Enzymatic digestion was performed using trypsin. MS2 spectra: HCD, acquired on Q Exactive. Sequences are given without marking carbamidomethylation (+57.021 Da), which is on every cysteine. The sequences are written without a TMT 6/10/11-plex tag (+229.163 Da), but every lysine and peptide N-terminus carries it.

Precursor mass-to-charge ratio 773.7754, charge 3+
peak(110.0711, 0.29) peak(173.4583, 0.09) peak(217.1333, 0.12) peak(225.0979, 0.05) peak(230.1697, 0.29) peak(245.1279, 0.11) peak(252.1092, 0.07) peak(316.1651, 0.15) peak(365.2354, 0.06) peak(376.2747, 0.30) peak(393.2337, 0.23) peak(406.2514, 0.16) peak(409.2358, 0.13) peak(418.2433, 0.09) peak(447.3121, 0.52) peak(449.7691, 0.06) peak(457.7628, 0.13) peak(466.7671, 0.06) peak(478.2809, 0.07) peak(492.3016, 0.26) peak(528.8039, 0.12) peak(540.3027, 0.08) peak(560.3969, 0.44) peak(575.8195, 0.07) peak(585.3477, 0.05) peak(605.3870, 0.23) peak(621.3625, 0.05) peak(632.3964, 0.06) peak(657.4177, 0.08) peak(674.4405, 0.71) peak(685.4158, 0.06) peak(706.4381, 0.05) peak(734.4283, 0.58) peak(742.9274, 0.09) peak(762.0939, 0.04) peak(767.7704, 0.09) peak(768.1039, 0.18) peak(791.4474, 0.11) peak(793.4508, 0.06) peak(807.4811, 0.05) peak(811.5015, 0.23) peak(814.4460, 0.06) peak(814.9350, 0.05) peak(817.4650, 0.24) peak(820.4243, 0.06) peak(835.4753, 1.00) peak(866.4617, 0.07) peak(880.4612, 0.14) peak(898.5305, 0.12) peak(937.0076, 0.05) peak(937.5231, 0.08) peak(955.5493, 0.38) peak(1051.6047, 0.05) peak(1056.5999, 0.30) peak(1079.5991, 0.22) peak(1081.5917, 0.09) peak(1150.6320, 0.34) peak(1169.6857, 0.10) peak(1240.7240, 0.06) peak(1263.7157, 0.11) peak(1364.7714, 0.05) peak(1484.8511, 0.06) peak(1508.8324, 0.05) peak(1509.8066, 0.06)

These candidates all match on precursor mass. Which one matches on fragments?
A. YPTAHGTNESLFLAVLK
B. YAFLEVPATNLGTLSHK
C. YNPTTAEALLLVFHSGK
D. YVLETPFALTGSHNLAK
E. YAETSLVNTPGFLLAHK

Answer: D
Matching the b and y ions to the spectrum gives 3 for A, 2 for B, 3 for C, 30 for D and 3 for E.

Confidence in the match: 0.99
Assigned peaks: {"110.0711": "immonium H", "217.1333": "PF-28 internal", "225.0979": "SH internal", "230.1697": "intact tag", "245.1279": "PF internal", "252.1092": "HN internal", "316.1651": "PFA internal", "365.2354": "a1", "376.2747": "y1", "393.2337": "b1", "406.2514": "y5^2", "447.3121": "y2", "449.7691": "y6^2", "478.2809": "y7^2", "492.3016": "b2", "528.8039": "y8^2", "560.3969": "y3", "585.3477": "y9^2", "605.3870": "b3", "657.4177": "y4-17", "674.4405": "y4", "706.4381": "a4", "734.4283": "b4", "742.9274": "y12^2", "767.7704": "p-18^3", "768.1039": "p-17^3", "793.4508": "y13^2", "807.4811": "a5", "811.5015": "y5", "814.4460": "b13-18^2", "817.4650": "b5-18", "835.4753": "b5", "880.4612": "b14^2", "898.5305": "y6", "937.0076": "b15^2", "955.5493": "y7", "1051.6047": "a7", "1056.5999": "y8", "1079.5991": "b7", "1150.6320": "b8", "1169.6857": "y9", "1240.7240": "y10", "1263.7157": "b9", "1364.7714": "b10", "1484.8511": "y12", "1508.8324": "b12"}